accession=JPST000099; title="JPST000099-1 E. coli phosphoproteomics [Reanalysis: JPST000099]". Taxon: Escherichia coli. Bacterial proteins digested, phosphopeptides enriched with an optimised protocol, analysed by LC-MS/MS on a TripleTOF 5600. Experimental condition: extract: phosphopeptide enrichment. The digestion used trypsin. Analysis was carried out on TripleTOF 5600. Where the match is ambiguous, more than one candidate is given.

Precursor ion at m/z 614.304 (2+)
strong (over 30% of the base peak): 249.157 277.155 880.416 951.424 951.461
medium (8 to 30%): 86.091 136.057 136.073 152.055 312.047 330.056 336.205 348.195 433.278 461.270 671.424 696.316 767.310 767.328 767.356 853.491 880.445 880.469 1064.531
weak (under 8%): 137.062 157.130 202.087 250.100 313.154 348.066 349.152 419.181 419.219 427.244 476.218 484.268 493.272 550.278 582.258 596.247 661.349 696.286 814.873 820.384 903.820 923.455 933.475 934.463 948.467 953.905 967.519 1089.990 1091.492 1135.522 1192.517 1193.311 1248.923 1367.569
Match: YLAIANYEDR (confidence 99%)
Modified residues: none
Chemical formula: C55H82N14O18
Calculated mass: 1226.5932 Da
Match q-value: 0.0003
Precursor neutral mass: 1226.593 Da
Annotation: 419.181 [y3], 582.258 [y4], 696.286 [y5], 767.328 [y6], 880.416 [y7], 951.461 [y8], 1064.531 [y9], 277.155 [b2], 348.195 [b3], 461.270 [b4], 249.157 [a2], 433.278 [a4], 349.152 [ANY internal]